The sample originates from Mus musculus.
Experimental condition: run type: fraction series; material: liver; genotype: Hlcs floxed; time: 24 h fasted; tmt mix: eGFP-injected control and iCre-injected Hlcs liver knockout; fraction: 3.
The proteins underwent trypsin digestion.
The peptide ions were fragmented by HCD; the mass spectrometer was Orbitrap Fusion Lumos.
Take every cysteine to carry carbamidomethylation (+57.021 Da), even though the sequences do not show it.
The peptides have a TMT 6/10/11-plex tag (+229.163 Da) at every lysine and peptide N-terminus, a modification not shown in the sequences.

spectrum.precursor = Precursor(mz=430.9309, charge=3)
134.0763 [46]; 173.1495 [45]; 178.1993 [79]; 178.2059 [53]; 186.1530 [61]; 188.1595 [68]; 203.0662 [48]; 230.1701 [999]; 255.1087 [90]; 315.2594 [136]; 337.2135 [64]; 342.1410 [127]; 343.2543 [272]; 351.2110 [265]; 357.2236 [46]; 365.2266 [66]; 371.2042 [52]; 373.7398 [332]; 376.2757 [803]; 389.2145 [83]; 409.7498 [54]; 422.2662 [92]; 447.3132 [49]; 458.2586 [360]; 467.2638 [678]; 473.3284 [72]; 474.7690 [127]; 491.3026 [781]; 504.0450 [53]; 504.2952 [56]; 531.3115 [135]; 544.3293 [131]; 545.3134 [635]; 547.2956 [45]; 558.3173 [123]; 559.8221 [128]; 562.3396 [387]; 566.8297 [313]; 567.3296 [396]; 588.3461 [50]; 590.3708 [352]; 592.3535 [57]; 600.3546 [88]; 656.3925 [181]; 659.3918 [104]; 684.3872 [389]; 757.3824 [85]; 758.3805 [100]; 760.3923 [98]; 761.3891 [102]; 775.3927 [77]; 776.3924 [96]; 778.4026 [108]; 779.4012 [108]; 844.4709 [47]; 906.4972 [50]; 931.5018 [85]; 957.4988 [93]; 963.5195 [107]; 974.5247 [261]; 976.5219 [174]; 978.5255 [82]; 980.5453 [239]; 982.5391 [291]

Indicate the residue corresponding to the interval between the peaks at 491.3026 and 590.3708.
Subtraction gives 99.0682, which matches the residue mass of valine (V) (99.0684).

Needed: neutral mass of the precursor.
Take the m/z, subtract 1.00728, multiply what remains by 3, and you get 1289.771 Da.

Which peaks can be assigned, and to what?
230.1701 intact tag
376.2757 y1
491.3026 y2
545.3134 b3
684.3872 b4-17
458.2586 b6(2+)
590.3708 y3
373.7398 y4(2+)
343.2543 b1
351.2110 b4(2+)
315.2594 a1
474.7690 y6(2+)
931.5018 y6-17
365.2266 y4-17(2+)
371.2042 DRV internal
844.4709 y5-17

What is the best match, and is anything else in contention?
{"LSDRVDK": "fairly confident, 95%"}

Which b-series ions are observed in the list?
b1, b3, b4 and b6.

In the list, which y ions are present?
y1, y2, y3, y4 and y6.

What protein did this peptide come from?
Glyoxylate reductase/hydroxypyruvate reductase (Grhpr, Q91Z53), residues 59 to 65.